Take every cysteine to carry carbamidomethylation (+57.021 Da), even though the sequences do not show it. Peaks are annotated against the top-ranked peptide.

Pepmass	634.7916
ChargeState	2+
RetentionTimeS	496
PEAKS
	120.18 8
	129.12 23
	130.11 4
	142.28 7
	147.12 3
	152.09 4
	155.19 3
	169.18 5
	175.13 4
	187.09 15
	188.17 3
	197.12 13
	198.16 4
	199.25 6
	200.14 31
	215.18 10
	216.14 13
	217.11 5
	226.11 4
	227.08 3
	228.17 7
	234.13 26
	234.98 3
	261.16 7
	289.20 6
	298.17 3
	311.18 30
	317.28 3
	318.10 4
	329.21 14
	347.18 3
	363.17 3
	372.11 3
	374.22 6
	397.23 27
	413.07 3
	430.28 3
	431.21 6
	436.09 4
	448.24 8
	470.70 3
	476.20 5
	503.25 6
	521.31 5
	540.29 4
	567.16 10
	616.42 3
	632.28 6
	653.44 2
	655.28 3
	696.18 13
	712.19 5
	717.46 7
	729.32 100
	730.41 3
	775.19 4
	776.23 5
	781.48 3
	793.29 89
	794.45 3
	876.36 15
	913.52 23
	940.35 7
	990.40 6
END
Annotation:
- 175.13: y1 +R
- 289.20: y2 +N
- 436.09: y3 +M[+15.9949]
- 567.16: y4 +M
- 696.18: y5 +E
- 793.29: y6 +P
- 397.23: y6(2+)
- 940.35: y7 +F
- 470.70: y7(2+)
- 215.18: b2 +LT
- 329.21: b3 +N
- 476.20: b4 +F
- 775.19: y6-H2O
- 776.23: y6-NH3
- 197.12: b2-H2O
- 311.18: b3-H2O
- 187.09: a2
- 448.24: a4
- 120.18: imm(F)
- 794.45: y6 iso1
Best hit: LTNFPEMM[+15.9949]NR
Chance of being right: 0.90
Runners-up: LTNFPEM[+15.9949]MNR (0.10)
Modifications: oxidation on M8
Calculated monoisotopic mass: 1267.5689 Da
Bond coverage: 8 of 9
Residues whose order the peaks leave open: L1-T2

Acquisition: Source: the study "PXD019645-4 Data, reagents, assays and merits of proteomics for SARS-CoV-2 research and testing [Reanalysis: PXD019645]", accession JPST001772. Cell lysates digested, fractionated, analysed by LC-MS/MS on an Orbitrap Fusion Lumos. The digesting enzyme was trypsin. The mass spectrometer used for acquisition was Orbitrap Fusion Lumos. The fragment scans are low resolution (about ±0.5 m/z).